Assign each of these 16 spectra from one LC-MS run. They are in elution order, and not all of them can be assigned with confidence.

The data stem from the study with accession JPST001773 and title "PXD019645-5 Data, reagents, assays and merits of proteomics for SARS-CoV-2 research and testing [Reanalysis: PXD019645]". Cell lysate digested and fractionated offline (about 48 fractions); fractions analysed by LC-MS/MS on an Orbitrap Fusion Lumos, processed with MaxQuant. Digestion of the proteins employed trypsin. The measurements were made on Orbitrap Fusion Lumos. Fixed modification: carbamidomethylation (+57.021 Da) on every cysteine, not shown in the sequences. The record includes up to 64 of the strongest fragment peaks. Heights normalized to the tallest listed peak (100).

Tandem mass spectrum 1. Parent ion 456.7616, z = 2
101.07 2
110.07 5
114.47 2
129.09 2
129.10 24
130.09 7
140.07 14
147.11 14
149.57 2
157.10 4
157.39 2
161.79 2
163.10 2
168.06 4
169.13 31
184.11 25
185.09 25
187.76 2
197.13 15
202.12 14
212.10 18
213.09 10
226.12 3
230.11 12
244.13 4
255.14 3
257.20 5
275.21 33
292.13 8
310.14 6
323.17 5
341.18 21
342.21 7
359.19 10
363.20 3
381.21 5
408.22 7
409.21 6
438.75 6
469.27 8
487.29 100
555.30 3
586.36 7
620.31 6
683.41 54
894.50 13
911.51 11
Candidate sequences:
#1 QTPVPDKK (99%)
Elemental formula: C40H69N11O13
Observed mass: 911.509 Da
Order not fixed by the main ion series: Q1-T2, P5-D6
Peak identities: 147.11 is y1, 275.21 is y2, 487.29 is y4, 586.36 is y5, 683.41 is y6, 342.21 is y6 2+, 230.11 is b2, 129.10 is y1-H2O, 130.09 is y1-NH3, 257.20 is y2-H2O, 469.27 is y4-H2O, 212.10 is b2-H2O, 213.09 is b2-NH3, 310.14 is b3-NH3, 408.22 is b4-H2O, 409.21 is b4-NH3, 620.31 is b6-H2O, 101.07 is a1, 202.12 is a2, 169.13 is int PV-CO, 197.13 is int PV, 244.13 is int DK, 341.18 is int PDK

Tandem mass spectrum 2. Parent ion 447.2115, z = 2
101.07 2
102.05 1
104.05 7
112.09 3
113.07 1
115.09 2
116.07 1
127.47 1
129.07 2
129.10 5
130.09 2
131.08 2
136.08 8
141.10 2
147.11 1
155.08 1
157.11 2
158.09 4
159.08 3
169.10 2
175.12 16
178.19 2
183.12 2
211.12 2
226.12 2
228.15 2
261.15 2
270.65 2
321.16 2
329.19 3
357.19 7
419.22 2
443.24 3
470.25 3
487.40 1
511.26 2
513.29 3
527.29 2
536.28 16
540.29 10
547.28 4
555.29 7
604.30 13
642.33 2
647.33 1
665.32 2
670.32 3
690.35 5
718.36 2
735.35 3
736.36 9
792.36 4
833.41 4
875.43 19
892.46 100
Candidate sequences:
#1 TGMGGATGNK (90%)
Elemental formula: C34H60N12O14S
Observed mass: 892.408 Da
Order not fixed by the main ion series: G5-A6, T7-G8
Peak identities: 147.11 is y1, 261.15 is y2, 419.22 is y4, 547.28 is y6, 604.30 is y7, 735.35 is y8, 792.36 is y9, 159.08 is b2, 129.10 is y1-H2O, 130.09 is y1-NH3, 131.08 is a2, 104.05 is imm(M)

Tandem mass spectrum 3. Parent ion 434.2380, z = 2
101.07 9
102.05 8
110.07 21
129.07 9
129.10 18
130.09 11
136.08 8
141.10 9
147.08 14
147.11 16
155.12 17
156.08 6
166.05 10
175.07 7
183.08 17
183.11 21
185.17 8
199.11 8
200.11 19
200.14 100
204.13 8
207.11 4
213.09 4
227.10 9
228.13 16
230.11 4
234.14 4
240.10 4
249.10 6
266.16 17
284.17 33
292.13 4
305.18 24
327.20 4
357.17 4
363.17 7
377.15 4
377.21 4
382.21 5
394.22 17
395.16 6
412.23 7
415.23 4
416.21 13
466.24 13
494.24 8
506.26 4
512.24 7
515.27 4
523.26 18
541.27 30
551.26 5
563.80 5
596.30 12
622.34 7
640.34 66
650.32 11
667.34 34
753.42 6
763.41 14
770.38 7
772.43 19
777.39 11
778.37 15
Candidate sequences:
#1 NLVEQHK (99%)
Elemental formula: C37H62N12O12
Observed mass: 866.461 Da
Order not fixed by the main ion series: none
Peak identities: 147.11 is y1, 284.17 is y2, 412.23 is y3, 541.27 is y4, 640.34 is y5, 753.42 is y6, 377.21 is y6 2+, 228.13 is b2, 327.20 is b3, 129.10 is y1-H2O, 130.09 is y1-NH3, 266.16 is y2-H2O, 394.22 is y3-H2O, 523.26 is y4-H2O, 622.34 is y5-H2O, 200.14 is a2, 357.17 is int VEQ, 377.15 is int EQH-H2O, 395.16 is int EQH, 494.24 is int VEQH, 101.07 is imm(Q), 102.05 is imm(E), 110.07 is imm(H)

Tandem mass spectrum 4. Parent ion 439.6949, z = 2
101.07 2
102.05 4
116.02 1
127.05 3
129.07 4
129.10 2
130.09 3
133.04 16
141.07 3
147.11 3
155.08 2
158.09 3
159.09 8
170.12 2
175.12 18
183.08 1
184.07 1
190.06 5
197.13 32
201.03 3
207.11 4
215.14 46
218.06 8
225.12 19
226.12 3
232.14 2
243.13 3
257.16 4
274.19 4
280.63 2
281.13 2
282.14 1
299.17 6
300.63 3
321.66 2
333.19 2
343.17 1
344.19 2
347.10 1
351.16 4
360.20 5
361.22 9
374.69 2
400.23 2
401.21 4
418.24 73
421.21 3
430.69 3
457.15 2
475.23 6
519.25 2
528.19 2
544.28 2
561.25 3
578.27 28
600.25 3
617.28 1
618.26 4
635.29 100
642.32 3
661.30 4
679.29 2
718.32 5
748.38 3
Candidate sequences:
#1 QACDAWK (90%)
Elemental formula: C37H55N11O12S
Observed mass: 877.375 Da
Order not fixed by the main ion series: Q1-A2, D4-A5
Peak identities: 147.11 is y1, 333.19 is y2, 519.25 is y4, 679.29 is y5, 129.10 is y1-H2O, 130.09 is y1-NH3, 183.08 is b2-NH3, 457.15 is b4-H2O, 528.19 is b5-H2O, 101.07 is a1, 430.69 is prec-H2O 2+, 133.04 is imm(C(cam)), 159.09 is imm(W)

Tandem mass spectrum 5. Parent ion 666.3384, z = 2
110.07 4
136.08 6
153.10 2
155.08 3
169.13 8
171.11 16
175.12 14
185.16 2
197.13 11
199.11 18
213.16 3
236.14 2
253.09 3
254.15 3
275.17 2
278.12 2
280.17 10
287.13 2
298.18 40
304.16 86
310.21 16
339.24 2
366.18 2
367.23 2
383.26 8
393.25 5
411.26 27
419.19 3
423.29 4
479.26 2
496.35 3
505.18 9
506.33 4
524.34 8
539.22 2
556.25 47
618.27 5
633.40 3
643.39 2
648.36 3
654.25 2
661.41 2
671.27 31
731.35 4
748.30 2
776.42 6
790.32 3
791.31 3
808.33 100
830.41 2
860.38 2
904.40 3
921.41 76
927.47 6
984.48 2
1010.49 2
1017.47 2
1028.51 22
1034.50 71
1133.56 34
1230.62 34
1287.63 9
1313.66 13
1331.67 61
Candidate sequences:
#1 TPVLLHDHDER (99%)
Elemental formula: C57H90N18O19
Observed mass: 1330.662 Da
Order not fixed by the main ion series: none
Peak identities: 175.12 is y1, 304.16 is y2, 419.19 is y3, 556.25 is y4, 671.27 is y5, 808.33 is y6, 921.41 is y7, 1034.50 is y8, 1133.56 is y9, 1230.62 is y10, 199.11 is b2, 298.18 is b3, 411.26 is b4, 524.34 is b5, 661.41 is b6, 776.42 is b7, 1028.51 is b9, 287.13 is y2-NH3, 539.22 is y4-NH3, 654.25 is y5-NH3, 790.32 is y6-H2O, 791.31 is y6-NH3, 1017.47 is y8-NH3, 280.17 is b3-H2O, 393.25 is b4-H2O, 506.33 is b5-H2O, 643.39 is b6-H2O, 1010.49 is b9-H2O, 171.11 is a2, 383.26 is a4, 496.35 is a5, 633.40 is a6, 1331.67 is prec, 169.13 is int PV-CO, 185.16 is int VL-CO, 197.13 is int PV, 213.16 is int VL, 253.09 is int HD, 310.21 is int PVL, 366.18 is int LHD, 423.29 is int PVLL, 479.26 is int LLHD, 505.18 is int HDHD, 110.07 is imm(H)

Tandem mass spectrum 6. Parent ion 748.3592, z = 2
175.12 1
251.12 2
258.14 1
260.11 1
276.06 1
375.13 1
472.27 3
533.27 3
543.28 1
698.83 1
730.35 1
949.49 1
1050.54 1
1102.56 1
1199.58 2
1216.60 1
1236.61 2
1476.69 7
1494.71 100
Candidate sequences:
#1 VCDATYDKAPVEK (90%)
Elemental formula: C64H102N16O23S
Observed mass: 1494.704 Da
Order not fixed by the main ion series: Y6-A9, P10-K13
Peak identities: 472.27 is y4, 949.49 is y8, 1050.54 is y9, 1236.61 is y11, 698.83 is y12 2+, 260.11 is b2, 375.13 is b3, 258.14 is y2-H2O

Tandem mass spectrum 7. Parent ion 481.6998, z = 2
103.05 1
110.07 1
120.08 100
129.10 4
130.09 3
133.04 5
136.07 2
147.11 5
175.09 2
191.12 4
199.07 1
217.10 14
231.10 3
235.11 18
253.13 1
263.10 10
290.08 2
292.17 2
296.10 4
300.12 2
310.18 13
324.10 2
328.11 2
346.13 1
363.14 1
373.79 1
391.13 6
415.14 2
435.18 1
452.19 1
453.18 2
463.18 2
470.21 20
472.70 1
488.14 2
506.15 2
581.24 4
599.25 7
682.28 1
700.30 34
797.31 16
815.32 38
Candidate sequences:
#1 FDTECYK (99%)
Elemental formula: C42H59N9O15S
Observed mass: 961.385 Da
Order not fixed by the main ion series: none
Peak identities: 147.11 is y1, 310.18 is y2, 470.21 is y3, 599.25 is y4, 700.30 is y5, 815.32 is y6, 263.10 is b2, 129.10 is y1-H2O, 130.09 is y1-NH3, 292.17 is y2-H2O, 452.19 is y3-H2O, 453.18 is y3-NH3, 581.24 is y4-H2O, 682.28 is y5-H2O, 797.31 is y6-H2O, 235.11 is a2, 231.10 is int TE, 290.08 is int EC, 296.10 is int CY-CO, 324.10 is int CY, 328.11 is int DTE-H2O, 346.13 is int DTE, 391.13 is int TEC, 506.15 is int DTEC, 120.08 is imm(F), 133.04 is imm(C(cam)), 136.07 is imm(Y)

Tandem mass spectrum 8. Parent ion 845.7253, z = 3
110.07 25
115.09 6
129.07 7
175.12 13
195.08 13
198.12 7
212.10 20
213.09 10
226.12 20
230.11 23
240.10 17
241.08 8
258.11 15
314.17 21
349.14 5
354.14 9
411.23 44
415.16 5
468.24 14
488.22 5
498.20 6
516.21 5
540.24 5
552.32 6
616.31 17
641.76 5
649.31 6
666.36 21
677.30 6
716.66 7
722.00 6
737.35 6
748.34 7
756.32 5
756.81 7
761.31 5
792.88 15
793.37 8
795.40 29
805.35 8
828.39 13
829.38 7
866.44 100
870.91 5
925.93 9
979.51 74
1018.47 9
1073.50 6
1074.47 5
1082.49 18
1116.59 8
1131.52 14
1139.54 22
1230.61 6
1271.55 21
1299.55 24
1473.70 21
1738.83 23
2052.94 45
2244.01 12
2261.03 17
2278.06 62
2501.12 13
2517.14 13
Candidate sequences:
#1 QEPQGQEHQGGENHLAENTLYR (99%)
Elemental formula: C105H159N35O39
Observed mass: 2534.154 Da
Order not fixed by the main ion series: Q1-E2, P3-Q4, Q6-E7, H8-Q9, G10-E12, T19-Y21
Peak identities: 175.12 is y1, 552.32 is y4, 666.36 is y5, 795.40 is y6, 866.44 is y7, 979.51 is y8, 1116.59 is y9, 1230.61 is y10, 1473.70 is y13, 737.35 is y13 2+, 1738.83 is y15, 2052.94 is y18, 2278.06 is y20, 1139.54 is y20 2+, 258.11 is b2, 540.24 is b5, 792.88 is y14-NH3 2+, 925.93 is y16-NH3 2+, 1018.47 is y18-NH3 2+, 1082.49 is y19-NH3 2+, 2261.03 is y20-NH3, 240.10 is b2-H2O, 241.08 is b2-NH3, 230.11 is a2, 198.12 is int PQ-CO, 226.12 is int PQ, 314.17 is int LAE, 677.30 is int PQGQEH, 110.07 is imm(H)

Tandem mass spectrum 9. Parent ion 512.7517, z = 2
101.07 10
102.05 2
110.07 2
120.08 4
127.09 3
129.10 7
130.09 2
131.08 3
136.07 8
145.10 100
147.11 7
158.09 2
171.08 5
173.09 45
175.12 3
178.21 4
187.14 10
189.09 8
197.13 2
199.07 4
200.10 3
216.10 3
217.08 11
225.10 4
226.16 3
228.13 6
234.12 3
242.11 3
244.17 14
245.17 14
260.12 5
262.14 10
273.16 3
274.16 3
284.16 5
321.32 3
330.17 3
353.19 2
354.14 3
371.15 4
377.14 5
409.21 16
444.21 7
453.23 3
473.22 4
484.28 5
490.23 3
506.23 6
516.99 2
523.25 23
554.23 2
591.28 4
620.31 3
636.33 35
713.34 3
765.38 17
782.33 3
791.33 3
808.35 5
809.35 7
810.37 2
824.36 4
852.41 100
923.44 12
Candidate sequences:
#1 TASEINFDK (99%)
Elemental formula: C44H69N11O17
Observed mass: 1023.489 Da
Order not fixed by the main ion series: none
Peak identities: 147.11 is y1, 262.14 is y2, 409.21 is y3, 523.25 is y4, 636.33 is y5, 765.38 is y6, 852.41 is y7, 923.44 is y8, 173.09 is b2, 260.12 is b3, 129.10 is y1-H2O, 130.09 is y1-NH3, 506.23 is y4-NH3, 453.23 is y8-H2O 2+, 242.11 is b3-H2O, 371.15 is b4-H2O, 145.10 is a2, 189.09 is int SE-CO, 199.07 is int SE-H2O, 217.08 is int SE, 228.13 is int IN, 377.14 is int NFD, 444.21 is int SEIN, 490.23 is int INFD, 102.05 is imm(E), 120.08 is imm(F)

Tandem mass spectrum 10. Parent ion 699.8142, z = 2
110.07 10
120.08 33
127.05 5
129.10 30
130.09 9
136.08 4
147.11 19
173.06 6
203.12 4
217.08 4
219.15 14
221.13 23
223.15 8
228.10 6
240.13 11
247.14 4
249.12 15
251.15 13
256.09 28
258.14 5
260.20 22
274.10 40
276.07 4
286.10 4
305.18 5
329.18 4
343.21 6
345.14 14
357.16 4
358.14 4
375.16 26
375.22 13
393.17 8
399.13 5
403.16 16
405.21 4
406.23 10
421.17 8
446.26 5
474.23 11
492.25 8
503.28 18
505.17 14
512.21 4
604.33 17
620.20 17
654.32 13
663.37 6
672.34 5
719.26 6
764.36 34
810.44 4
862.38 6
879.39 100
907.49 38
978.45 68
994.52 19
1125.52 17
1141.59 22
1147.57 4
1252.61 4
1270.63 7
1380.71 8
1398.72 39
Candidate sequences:
#1 GDTFVDCTGADIK (99%)
Elemental formula: C58H91N15O23S
Observed mass: 1397.614 Da
Order not fixed by the main ion series: G1-D2
Peak identities: 147.11 is y1, 260.20 is y2, 375.22 is y3, 446.26 is y4, 503.28 is y5, 604.33 is y6, 764.36 is y7, 879.39 is y8, 978.45 is y9, 1125.52 is y10, 173.06 is b2, 274.10 is b3, 421.17 is b4, 129.10 is y1-H2O, 130.09 is y1-NH3, 256.09 is b3-H2O, 403.16 is b4-H2O, 393.17 is a4, 217.08 is int DT, 219.15 is int FV-CO, 221.13 is int TF-CO, 247.14 is int FV, 249.12 is int TF, 276.07 is int DC, 345.14 is int TGAD, 120.08 is imm(F)

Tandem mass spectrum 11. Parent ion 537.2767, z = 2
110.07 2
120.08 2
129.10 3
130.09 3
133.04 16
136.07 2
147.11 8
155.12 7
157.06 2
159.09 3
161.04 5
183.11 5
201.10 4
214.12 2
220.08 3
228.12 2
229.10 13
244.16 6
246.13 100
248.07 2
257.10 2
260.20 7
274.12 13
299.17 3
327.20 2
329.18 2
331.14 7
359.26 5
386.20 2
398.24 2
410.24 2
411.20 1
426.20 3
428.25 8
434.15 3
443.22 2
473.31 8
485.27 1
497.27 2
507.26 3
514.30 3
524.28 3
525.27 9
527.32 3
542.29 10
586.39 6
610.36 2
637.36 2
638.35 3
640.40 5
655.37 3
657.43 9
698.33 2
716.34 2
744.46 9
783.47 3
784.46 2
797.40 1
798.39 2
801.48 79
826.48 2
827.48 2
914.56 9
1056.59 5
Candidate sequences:
#1 CSWLVPSPK (90%)
Elemental formula: C49H76N12O13S
Observed mass: 1072.539 Da
Order not fixed by the main ion series: C1-S2, P6-S7
Peak identities: 147.11 is y1, 244.16 is y2, 428.25 is y4, 527.32 is y5, 640.40 is y6, 826.48 is y7, 248.07 is b2, 434.15 is b3, 129.10 is y1-H2O, 130.09 is y1-NH3, 410.24 is y4-H2O, 133.04 is a1, 220.08 is a2, 159.09 is imm(W), 827.48 is y7 isotope
Likely interfering peptide: CLGSALNVIK [z=2] - 260.20 is y2, 274.12 is b2, 331.14 is b3, 359.26 is y3, 473.31 is y4, 586.39 is y5, 657.43 is y6, 716.34 is b7, 744.46 is y7, 801.48 is y8, 914.56 is y9

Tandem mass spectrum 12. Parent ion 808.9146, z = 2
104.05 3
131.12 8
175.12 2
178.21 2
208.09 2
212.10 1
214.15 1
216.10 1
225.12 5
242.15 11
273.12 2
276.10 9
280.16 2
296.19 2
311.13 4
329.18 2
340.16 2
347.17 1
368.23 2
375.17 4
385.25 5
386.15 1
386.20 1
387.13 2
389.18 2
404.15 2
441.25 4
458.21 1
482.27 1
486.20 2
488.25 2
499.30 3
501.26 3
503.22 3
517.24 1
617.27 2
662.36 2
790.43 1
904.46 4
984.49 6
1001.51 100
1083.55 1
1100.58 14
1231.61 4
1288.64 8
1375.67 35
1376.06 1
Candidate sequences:
#1 LQSGMVPNQYNPLR (99%)
Elemental formula: C70H113N21O21S
Observed mass: 1615.815 Da
Order not fixed by the main ion series: L1-Q2, N8-Q9, P12-L13
Peak identities: 175.12 is y1, 385.25 is y3, 499.30 is y4, 662.36 is y5, 904.46 is y7, 1001.51 is y8, 501.26 is y8 2+, 1100.58 is y9, 1231.61 is y10, 1288.64 is y11, 1375.67 is y12, 242.15 is b2, 329.18 is b3, 386.20 is b4, 517.24 is b5, 368.23 is y3-NH3, 482.27 is y4-NH3, 984.49 is y8-NH3, 1083.55 is y9-NH3, 225.12 is b2-NH3, 214.15 is a2, 212.10 is int PN, 216.10 is int QS, 273.12 is int QSG, 276.10 is int SGM, 340.16 is int PNQ, 375.17 is int YNP, 503.22 is int PNQY, 617.27 is int PNQYN, 104.05 is imm(M)

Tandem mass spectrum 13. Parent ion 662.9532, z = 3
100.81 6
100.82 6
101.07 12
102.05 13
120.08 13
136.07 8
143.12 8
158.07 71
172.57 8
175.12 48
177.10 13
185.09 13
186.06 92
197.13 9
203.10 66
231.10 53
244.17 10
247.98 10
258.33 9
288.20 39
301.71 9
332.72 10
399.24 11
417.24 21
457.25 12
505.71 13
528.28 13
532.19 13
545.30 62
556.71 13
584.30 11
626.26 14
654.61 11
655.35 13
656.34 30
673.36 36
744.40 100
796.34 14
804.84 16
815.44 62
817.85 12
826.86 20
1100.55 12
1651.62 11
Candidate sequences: not identified
Observed mass: 1985.838 Da

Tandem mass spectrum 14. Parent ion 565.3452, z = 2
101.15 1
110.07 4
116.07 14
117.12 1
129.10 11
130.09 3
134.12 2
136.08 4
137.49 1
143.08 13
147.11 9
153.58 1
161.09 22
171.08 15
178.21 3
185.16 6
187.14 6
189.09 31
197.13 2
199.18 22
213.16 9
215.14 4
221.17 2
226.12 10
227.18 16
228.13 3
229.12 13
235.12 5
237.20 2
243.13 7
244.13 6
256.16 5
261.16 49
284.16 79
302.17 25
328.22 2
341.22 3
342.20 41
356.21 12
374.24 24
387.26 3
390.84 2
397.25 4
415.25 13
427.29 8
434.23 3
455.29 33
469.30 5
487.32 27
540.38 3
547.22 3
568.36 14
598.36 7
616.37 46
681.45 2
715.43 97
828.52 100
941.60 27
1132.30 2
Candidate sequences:
#1 STILVELINK (99%)
Elemental formula: C51H92N12O16
Observed mass: 1128.676 Da
Order not fixed by the main ion series: S1-T2
Peak identities: 147.11 is y1, 261.16 is y2, 374.24 is y3, 487.32 is y4, 616.37 is y5, 715.43 is y6, 828.52 is y7, 941.60 is y8, 189.09 is b2, 302.17 is b3, 415.25 is b4, 129.10 is y1-H2O, 130.09 is y1-NH3, 244.13 is y2-NH3, 598.36 is y5-H2O, 171.08 is b2-H2O, 284.16 is b3-H2O, 397.25 is b4-H2O, 161.09 is a2, 387.26 is a4, 185.16 is int LV-CO, 187.14 is int TI-CO, 197.13 is int TI-H2O, 199.18 is int IL-CO, 213.16 is int LV, 215.14 is int TI, 227.18 is int IL, 228.13 is int IN, 229.12 is int VE, 243.13 is int EL, 341.22 is int LIN, 342.20 is int LVE, 427.29 is int TILV, 455.29 is int ILVE

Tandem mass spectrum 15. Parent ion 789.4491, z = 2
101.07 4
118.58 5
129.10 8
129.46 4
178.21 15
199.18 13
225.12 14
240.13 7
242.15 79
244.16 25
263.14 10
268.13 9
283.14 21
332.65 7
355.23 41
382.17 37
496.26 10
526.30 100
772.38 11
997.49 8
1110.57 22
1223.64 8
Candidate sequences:
#1 LQLILDQLDPGQPK (90%)
Elemental formula: C71H120N18O22
Observed mass: 1576.884 Da
Order not fixed by the main ion series: L1-Q2, D6-D9, P10-Q12, P13-K14
Peak identities: 244.16 is y2, 526.30 is y5, 997.49 is y9, 1110.57 is y10, 242.15 is b2, 355.23 is b3, 129.10 is y1-H2O, 225.12 is b2-NH3, 283.14 is int PGQ, 101.07 is imm(Q)

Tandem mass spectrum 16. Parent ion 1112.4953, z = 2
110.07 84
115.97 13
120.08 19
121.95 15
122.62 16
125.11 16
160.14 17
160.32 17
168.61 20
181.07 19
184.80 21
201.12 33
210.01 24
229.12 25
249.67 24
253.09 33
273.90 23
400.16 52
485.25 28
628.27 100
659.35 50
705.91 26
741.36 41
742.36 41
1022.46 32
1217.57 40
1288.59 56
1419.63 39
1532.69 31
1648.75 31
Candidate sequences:
#1 DIFHDLMACVTM(+15.99)DNLQER (85%)
Elemental formula: C92H146N26O32S3
Observed mass: 2222.976 Da
Order not fixed by the main ion series: D1-I2, F3-D5, M7-V10, T11-D13, N14-R18
Peak identities: 659.35 is y5, 1022.46 is y8, 229.12 is b2, 628.27 is b5, 741.36 is b6, 1288.59 is y11-CH4SO, 1419.63 is y12-CH4SO, 201.12 is a2, 400.16 is int FHD, 110.07 is imm(H), 120.08 is imm(F)